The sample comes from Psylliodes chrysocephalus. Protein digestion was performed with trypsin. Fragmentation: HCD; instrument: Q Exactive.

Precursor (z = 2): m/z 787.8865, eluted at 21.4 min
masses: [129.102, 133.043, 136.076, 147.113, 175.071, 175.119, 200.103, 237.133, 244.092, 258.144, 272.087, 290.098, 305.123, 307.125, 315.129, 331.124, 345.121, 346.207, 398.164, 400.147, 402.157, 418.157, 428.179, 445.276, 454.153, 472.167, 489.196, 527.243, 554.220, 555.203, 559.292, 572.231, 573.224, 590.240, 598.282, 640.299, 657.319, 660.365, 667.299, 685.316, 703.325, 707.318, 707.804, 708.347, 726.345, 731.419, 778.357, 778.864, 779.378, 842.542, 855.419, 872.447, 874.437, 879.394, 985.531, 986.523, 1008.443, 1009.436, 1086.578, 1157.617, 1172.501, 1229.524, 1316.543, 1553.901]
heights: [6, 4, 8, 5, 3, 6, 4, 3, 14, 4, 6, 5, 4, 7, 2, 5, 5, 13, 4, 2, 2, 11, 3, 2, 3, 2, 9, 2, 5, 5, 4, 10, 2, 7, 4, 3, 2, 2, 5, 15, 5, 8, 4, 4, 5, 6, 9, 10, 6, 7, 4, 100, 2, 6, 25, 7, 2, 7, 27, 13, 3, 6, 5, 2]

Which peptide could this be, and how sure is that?
SSDQATLPDNTVAQK (confidence 0.99)

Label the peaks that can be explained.
872.447 is y8; 1086.578 is y10; 985.531 is y9; 685.316 is b7-H2O; 244.092 is DQ internal; 346.207 is y3; 1157.617 is y11; 418.157 is b4; 572.231 is b6-H2O; 489.196 is b5; 590.240 is b6; 779.378 is prec-NH3^2; 272.087 is b3-H2O; 129.102 is y1-H2O; 290.098 is b3; 147.113 is y1; 331.124 is SDQ internal; 703.325 is b7; 598.282 is PDNTVA internal; 258.144 is y2-NH3; 200.103 is QA internal; 855.419 is y8-NH3; 428.179 is PDNT internal; 175.071 is b2; 472.167 is b5-NH3; 315.129 is DQA internal; 527.243 is PDNTV internal; 660.365 is y6; 445.276 is y4; 400.147 is b4-H2O

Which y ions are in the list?
y1, y3, y4, y6, y8, y9, y10 and y11.

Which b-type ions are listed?
b2, b3, b4, b5, b6 and b7.